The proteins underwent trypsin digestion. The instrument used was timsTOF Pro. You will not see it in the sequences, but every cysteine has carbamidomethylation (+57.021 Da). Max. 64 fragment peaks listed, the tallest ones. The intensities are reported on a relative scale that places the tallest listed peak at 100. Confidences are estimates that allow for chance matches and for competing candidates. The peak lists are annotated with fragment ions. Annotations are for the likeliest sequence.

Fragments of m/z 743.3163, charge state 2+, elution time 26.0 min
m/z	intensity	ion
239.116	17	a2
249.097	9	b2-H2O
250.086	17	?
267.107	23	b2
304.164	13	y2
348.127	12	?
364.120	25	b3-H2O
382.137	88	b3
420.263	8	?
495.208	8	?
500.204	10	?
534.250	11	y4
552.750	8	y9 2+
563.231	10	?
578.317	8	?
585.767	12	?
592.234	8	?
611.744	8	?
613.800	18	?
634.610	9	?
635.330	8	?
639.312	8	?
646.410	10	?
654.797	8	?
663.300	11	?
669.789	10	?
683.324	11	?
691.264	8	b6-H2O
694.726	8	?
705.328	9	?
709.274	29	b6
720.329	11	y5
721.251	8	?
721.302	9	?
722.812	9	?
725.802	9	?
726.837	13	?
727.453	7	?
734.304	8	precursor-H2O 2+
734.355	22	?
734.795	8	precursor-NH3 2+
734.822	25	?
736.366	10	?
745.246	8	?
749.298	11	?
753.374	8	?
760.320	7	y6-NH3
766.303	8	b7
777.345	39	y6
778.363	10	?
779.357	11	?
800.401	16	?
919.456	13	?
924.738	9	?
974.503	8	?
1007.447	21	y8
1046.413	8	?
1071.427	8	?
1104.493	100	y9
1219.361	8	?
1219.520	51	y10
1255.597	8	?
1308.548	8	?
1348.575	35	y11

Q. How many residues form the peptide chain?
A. Length: 12 residues.

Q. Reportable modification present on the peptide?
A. The answer is no.

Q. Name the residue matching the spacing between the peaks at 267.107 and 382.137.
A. A difference of 115.030 is observed; it matches aspartate (D), residue mass 115.027.

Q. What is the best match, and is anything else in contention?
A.
#1 HEDPTEGWTEER (prob. 0.99)

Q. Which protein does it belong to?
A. Synembryn-A (EDS130_LOCUS22544, A0A814SVI1, Adineta ricciae), residues 501 to 512 (not unique: other genes encoding it, 2).

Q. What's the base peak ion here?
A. m/z 1104.493 = y9; the last 9 residues (PTEGWTEER), charge 1+.